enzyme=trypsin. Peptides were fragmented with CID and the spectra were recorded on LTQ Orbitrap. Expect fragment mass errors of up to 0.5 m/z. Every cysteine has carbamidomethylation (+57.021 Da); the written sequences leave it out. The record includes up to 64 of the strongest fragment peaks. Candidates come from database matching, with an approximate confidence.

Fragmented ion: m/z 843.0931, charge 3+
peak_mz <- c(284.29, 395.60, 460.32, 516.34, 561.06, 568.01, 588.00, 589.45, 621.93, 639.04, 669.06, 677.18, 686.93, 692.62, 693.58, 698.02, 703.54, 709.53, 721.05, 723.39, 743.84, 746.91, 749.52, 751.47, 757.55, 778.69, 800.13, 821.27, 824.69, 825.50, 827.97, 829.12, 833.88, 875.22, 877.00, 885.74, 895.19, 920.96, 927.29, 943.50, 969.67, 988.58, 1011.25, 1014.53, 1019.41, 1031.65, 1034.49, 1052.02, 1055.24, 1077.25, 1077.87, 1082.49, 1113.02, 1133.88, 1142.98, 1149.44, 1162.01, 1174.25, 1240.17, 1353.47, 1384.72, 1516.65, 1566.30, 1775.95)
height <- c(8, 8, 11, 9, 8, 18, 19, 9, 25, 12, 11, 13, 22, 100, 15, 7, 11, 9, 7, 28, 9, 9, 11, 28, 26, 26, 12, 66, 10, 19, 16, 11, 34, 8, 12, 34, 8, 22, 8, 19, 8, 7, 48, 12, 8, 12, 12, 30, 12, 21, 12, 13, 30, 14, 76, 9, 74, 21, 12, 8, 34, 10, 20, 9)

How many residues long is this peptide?
23 residues in total.

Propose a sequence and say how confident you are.
CVNDVVAQGAEPLYFLDYVAVGK (high, 99%)

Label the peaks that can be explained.
ion	m/z
b_5	588.00
b_6-H2O	669.06
b_13^2+	677.18
b_6	686.93
y_12^2+	692.62
y_13^2+	757.55
y_15^2+	821.27
y_16^2+	885.74
y_17^2+	920.96
y_9	1011.25
b_19^2+ or y_20^2+	1077.25
b_20^2+	1113.02
y_10	1174.25
b_12	1240.17
b_13	1353.47
y_12	1384.72
b_14	1516.65

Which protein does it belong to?
Phosphoribosylformylglycinamidine cyclo-ligase (purM, A0A2T5IIF6), residues 88 to 110.

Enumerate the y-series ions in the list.
y9, y10, y12, y13, y15, y16 and y17.